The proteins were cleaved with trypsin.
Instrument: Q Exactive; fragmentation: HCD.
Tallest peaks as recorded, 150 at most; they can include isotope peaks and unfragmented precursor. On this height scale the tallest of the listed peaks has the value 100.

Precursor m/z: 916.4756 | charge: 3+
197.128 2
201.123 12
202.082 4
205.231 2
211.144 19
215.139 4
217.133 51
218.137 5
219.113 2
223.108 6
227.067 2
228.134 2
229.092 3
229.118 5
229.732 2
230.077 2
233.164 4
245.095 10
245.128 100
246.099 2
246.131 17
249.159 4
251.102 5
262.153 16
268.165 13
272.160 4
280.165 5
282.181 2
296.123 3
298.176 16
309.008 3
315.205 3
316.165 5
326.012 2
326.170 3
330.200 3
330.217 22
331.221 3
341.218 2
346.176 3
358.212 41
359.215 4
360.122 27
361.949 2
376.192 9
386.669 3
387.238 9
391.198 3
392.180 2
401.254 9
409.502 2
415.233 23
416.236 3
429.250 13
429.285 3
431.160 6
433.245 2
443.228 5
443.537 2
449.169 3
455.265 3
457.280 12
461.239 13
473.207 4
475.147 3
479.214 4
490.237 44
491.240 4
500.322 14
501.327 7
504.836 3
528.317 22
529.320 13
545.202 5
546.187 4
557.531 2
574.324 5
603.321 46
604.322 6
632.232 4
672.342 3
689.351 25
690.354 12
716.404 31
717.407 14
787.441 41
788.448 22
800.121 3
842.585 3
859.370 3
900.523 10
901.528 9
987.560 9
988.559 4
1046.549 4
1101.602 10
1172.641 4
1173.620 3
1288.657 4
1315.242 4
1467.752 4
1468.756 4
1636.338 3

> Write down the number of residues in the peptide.
Its length is 25 residues.

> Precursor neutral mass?
2746.405 Da, from (m/z − 1.00728) × 3.

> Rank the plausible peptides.
VAPFIPLSYLDPM[Oxidation]DANSLALINNSR
Assignment confidence: high

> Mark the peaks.
ion	m/z
int LS	201.123
int NS	202.082
int IP	211.144
int SY-CO	223.108
int IN	228.134
int NN	229.092
int LD	229.118
int PM[Oxidation]	245.095
y2-NH3	245.128
int PM[Oxidation] 13C	246.099
y2-NH3 13C	246.131
int SY	251.102
y2	262.153
b3	268.165
int SLA	272.160
int PLS-H2O	280.165
int PLS	298.176
int APF	316.165
int LDP	326.170
int LIN	341.218
int PFI	358.212
int PFI 13C	359.215
int DPM[Oxidation]	360.122
y3	376.192
a4	387.238
int YLD	392.180
b4	415.233
b4 13C	416.236
int APFI	429.250
int PM[Oxidation]DA	431.160
int PFIP	455.265
int PLSY	461.239
y4-NH3	473.207
int DPM[Oxidation]D	475.147
int SYLD	479.214
y4	490.237
y4 13C	491.240
a5	500.322
a5 13C	501.327
b5	528.317
b5 13C	529.320
int PM[Oxidation]DAN	545.202
int PLSYL	574.324
y5	603.321
y5 13C	604.322
int PM[Oxidation]DANS	632.232
int PLSYLD	689.351
int PLSYLD 13C	690.354
y6	716.404
y6 13C	717.407
y7	787.441
y7 13C	788.448
y8	900.523
y8 13C	901.528
y9	987.560
y9 13C	988.559
y10	1101.602
y11	1172.641
y14-CH4SO	1467.752
y14-CH4SO 13C	1468.756

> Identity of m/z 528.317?
The peak at m/z 528.317 is b5: the first 5 residues (VAPFI), charge 1+.

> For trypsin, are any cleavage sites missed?
The peptide contains none.